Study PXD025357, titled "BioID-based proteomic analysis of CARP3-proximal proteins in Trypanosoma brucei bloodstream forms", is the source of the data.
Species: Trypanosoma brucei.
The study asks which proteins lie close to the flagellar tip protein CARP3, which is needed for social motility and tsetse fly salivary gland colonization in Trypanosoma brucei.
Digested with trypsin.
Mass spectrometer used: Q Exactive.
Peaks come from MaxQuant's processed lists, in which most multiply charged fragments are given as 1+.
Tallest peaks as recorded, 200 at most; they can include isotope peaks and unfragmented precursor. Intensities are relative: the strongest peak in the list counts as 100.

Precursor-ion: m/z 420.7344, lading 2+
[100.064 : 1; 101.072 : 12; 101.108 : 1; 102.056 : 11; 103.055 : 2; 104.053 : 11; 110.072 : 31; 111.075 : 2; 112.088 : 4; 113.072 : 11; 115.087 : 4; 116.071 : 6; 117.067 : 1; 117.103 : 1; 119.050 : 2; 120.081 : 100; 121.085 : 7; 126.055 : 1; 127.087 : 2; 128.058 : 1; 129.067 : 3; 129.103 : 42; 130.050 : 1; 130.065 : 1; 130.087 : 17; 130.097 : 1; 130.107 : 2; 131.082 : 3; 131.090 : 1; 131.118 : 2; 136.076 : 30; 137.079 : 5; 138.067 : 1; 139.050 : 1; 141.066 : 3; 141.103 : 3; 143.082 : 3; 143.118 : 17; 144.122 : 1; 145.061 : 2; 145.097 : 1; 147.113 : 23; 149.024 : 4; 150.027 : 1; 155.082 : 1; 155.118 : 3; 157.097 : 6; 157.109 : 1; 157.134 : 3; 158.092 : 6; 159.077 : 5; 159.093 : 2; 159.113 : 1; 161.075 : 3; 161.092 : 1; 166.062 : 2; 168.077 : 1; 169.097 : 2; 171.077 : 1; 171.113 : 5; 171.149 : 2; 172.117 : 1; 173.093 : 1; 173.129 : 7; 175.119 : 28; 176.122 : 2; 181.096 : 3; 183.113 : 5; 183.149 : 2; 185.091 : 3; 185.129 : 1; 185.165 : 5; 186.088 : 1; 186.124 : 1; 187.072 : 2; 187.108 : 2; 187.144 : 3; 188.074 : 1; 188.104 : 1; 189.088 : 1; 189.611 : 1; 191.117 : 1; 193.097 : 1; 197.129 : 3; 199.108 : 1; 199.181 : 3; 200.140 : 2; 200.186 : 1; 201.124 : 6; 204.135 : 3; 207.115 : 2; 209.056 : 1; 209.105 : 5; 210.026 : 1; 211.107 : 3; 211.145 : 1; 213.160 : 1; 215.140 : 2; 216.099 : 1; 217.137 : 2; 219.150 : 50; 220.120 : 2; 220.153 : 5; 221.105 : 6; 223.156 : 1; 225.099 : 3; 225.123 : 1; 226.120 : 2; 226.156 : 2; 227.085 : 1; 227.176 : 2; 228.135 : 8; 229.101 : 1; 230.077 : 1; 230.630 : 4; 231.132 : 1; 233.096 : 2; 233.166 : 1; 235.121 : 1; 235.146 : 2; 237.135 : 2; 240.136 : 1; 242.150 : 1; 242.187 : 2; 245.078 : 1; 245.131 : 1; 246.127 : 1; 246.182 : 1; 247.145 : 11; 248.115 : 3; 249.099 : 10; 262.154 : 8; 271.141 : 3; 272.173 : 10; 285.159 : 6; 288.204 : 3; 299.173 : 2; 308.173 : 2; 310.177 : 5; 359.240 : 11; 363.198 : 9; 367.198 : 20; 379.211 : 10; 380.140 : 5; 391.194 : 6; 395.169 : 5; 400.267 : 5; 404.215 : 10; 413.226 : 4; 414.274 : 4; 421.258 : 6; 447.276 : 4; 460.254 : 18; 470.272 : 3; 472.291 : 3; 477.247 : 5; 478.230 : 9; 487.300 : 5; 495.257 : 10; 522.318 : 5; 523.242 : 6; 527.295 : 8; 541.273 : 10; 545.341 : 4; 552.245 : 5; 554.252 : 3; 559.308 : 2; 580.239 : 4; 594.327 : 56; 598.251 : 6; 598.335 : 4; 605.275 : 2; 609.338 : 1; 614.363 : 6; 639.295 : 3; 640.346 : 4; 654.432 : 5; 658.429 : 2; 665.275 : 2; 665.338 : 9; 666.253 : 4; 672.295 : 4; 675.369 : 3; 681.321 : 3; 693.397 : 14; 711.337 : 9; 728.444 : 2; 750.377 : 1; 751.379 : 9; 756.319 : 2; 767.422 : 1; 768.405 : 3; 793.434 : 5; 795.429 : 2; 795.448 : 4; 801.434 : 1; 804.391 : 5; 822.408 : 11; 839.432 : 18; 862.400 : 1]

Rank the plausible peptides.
{"FVVQGYK": "high, 99%"}

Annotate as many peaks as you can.
imm. Q at 101.072, imm. K at 101.108, imm. F at 120.081, imm. F isotope at 121.085, y1-H2O at 129.103, y1-NH3 at 130.087, imm. Y at 136.076, imm. Y isotope at 137.079, y1 at 147.113, a2 at 219.150, a2 isotope at 220.153, b2 at 247.145, y2 at 310.177, y3 at 367.198, y4-H2O at 477.247, y4-NH3 at 478.230, y4 at 495.257, y5 at 594.327, y6 at 693.397

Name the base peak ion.
Ion: imm. F. m/z: 120.081. Corresponds to the immonium ion of phenylalanine.

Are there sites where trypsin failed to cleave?
None present.

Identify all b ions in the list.
b2.